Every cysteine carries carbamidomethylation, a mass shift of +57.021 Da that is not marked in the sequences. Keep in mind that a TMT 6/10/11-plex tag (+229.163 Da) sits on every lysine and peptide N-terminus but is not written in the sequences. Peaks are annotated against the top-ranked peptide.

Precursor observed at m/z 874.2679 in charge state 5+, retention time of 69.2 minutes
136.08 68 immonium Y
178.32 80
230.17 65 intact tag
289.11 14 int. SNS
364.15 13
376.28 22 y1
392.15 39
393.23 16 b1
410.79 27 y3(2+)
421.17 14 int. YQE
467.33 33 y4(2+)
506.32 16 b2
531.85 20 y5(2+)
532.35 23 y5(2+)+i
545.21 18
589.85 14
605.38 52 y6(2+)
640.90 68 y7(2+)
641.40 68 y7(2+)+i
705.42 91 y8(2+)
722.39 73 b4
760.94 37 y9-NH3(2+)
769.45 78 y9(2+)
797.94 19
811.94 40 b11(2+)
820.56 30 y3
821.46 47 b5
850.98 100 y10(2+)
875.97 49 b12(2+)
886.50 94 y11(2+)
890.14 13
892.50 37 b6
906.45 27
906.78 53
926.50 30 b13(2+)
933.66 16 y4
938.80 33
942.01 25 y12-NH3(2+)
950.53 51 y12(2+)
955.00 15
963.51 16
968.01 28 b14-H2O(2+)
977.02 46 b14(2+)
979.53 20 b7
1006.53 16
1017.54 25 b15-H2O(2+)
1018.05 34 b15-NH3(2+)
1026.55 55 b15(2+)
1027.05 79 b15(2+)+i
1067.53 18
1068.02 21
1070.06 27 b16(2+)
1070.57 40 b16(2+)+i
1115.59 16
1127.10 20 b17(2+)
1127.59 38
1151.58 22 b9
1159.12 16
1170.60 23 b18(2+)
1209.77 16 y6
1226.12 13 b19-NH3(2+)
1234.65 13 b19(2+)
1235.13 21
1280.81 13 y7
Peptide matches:
- YLSEVASGDNKQTTVSNSQQAYQEAFEISKK	99%
Modifications: only the fixed ones | Elemental formula: C180[13C]16H312N44[15N]4O63 | Precursor mass error: -1.7 ppm | Protein match: 14-3-3 protein beta/alpha (YWHAB, P31946) | Residues: 130-160 | Organism: Homo sapiens | Residues the ladder does not order: S3-E4, G8-D9, N10-K11, S29-K30

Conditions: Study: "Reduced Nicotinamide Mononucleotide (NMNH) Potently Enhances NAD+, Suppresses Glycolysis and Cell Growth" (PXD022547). Organism: Homo sapiens. Enzymatic digestion was performed using trypsin. Fragmentation was carried out by HCD, with Orbitrap Fusion Lumos as the instrument.